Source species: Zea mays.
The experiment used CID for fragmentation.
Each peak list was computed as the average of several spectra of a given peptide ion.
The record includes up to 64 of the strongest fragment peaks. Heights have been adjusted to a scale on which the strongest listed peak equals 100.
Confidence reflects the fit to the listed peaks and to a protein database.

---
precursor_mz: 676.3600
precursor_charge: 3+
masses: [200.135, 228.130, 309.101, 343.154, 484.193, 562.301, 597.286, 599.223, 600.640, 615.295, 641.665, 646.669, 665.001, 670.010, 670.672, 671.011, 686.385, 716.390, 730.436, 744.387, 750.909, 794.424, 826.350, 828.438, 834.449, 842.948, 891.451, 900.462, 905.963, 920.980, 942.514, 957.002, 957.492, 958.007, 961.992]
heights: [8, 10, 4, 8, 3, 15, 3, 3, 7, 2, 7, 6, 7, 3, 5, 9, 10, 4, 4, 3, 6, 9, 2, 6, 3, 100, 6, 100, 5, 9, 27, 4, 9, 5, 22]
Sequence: NLDPSETSLKPDELSLLR
Probability: 90%
Other candidates: nothing close
Molecular formula: C87H147N23O32 | Share of listed intensity explained: 81% | Bond coverage: 8 of 17
Assignments: 730.436 (y6) | 942.514 (y8) | 686.385 (y12(2+)) | 750.909 (y13(2+)) | 794.424 (y14(2+)) | 842.948 (y15(2+)) | 562.301 (y15(3+)) | 900.462 (y16(2+)) | 600.640 (y16(3+)) | 957.002 (y17(2+)) | 228.130 (b2) | 343.154 (b3) | 828.438 (y7-17) | 891.451 (y16-18(2+)) | 826.350 (b8-18) | 200.135 (a2) | 670.672 (precursor-17(3+)) | 615.295 (PSETSL internal) | 671.011 (precursor-17(3+)+i) | 957.492 (y17(2+)+i) | 958.007 (y17(2+)+2i)